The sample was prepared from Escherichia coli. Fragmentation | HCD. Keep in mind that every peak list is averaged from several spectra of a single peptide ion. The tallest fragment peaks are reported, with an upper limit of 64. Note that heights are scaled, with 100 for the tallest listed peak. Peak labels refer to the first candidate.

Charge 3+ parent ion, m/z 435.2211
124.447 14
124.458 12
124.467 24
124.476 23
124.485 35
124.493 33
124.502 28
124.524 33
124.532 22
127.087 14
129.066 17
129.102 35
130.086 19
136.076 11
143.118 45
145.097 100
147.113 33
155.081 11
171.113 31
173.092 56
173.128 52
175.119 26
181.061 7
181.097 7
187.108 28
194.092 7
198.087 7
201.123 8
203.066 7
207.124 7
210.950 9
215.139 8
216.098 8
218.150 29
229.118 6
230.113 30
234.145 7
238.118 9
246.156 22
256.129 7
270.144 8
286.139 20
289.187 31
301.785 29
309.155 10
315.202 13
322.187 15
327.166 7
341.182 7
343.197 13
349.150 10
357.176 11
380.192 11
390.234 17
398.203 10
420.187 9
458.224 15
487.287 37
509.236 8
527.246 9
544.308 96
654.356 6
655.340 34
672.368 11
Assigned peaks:
147.11  y1 +K
218.15  y2 +A
289.19  y3 +A
145.10  y3(2+)
390.23  y4 +T
487.29  y5 +P
544.31  y6 +G
672.37  y7 +Q
173.09  b2 +TA
230.11  b3 +G
343.20  b4 +L
458.22  b5 +D
129.10  y1-H2O
130.09  y1-NH3
201.12  y2-NH3
187.11  y4-NH3(2+)
654.36  y7-H2O
655.34  y7-NH3
155.08  b2-H2O
527.25  b6-H2O
315.20  a4
129.07  internal-AG
143.12  internal-GL-CO
171.11  internal-GL
198.09  internal-SQ-H2O
203.07  internal-DS
216.10  internal-SQ
229.12  internal-LD
238.12  internal-GPT-H2O
256.13  internal-GPT
270.14  internal-PTA
286.14  internal-GLD
327.17  internal-GPTA
341.18  internal-PTAA
357.18  internal-AGLD
Peptide call: TAGLDSSQGPTAAK
Est. probability: 99%
Theoretical neutral mass: 1302.6416 Da; Explained intensity: 62%; Backbone bonds with an ion: 11 of 13; Source protein: Leucine-specific-binding protein (livK, P04816); Protein's organism: Escherichia coli; Order not shown by the fragments: T1-A2